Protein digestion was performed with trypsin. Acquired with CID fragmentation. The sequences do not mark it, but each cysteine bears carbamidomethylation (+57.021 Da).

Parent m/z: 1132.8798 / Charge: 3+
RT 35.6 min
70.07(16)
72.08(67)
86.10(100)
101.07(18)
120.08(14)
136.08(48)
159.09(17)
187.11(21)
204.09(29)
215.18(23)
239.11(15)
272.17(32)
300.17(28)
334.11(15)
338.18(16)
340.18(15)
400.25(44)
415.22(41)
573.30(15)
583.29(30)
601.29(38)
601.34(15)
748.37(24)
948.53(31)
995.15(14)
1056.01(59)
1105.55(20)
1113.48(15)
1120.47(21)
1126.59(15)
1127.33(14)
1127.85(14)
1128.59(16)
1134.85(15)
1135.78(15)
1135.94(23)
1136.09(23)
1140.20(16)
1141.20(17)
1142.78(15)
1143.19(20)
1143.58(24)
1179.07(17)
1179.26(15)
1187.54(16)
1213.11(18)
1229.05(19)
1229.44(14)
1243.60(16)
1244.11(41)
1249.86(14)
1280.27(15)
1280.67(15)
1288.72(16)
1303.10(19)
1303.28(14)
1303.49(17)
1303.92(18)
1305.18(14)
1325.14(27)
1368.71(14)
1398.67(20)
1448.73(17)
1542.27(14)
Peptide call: SVVEWFYEFVPGAAFMLGFSERMDKNPSR - highly likely
Modifications: none | Elemental formula: C157H226N38O43S2 | Calculated mass: 3395.6107 Da | Bonds covered: 9 of 28 | Precursor neutral mass: 3395.618 Da | Stretches of unproven order: S1-V2, V3-E4, P11-D24, K25-R29
Ions assigned:
70.07(16) [imm. P]
72.08(67) [imm. V]
86.10(100) [imm. L/I]
101.07(18) [unassigned]
120.08(14) [imm. F]
136.08(48) [imm. Y]
159.09(17) [imm. W]
187.11(21) [b2]
204.09(29) [unassigned]
215.18(23) [unassigned]
239.11(15) [unassigned]
272.17(32) [unassigned]
300.17(28) [unassigned]
334.11(15) [unassigned]
338.18(16) [unassigned]
340.18(15) [unassigned]
400.25(44) [unassigned]
415.22(41) [b4]
573.30(15) [a5]
583.29(30) [b5-H2O]
601.29(38) [b5]
601.34(15) [y5]
748.37(24) [b6]
948.53(31) [unassigned]
995.15(14) [unassigned]
1056.01(59) [y19(2+)]
1105.55(20) [y20(2+)]
1113.48(15) [unassigned]
1120.47(21) [unassigned]
1126.59(15) [unassigned]
1127.33(14) [unassigned]
1127.85(14) [unassigned]
1128.59(16) [unassigned]
1134.85(15) [unassigned]
1135.78(15) [unassigned]
1135.94(23) [unassigned]
1136.09(23) [unassigned]
1140.20(16) [unassigned]
1141.20(17) [unassigned]
1142.78(15) [unassigned]
1143.19(20) [unassigned]
1143.58(24) [unassigned]
1179.07(17) [y21(2+)]
1179.26(15) [unassigned]
1187.54(16) [b9]
1213.11(18) [unassigned]
1229.05(19) [unassigned]
1229.44(14) [unassigned]
1243.60(16) [y22(2+)]
1244.11(41) [y22(2+) isotope]
1249.86(14) [unassigned]
1280.27(15) [unassigned]
1280.67(15) [unassigned]
1288.72(16) [unassigned]
1303.10(19) [unassigned]
1303.28(14) [unassigned]
1303.49(17) [unassigned]
1303.92(18) [unassigned]
1305.18(14) [unassigned]
1325.14(27) [y23(2+)]
1368.71(14) [unassigned]
1398.67(20) [b24(2+)]
1448.73(17) [unassigned]
1542.27(14) [unassigned]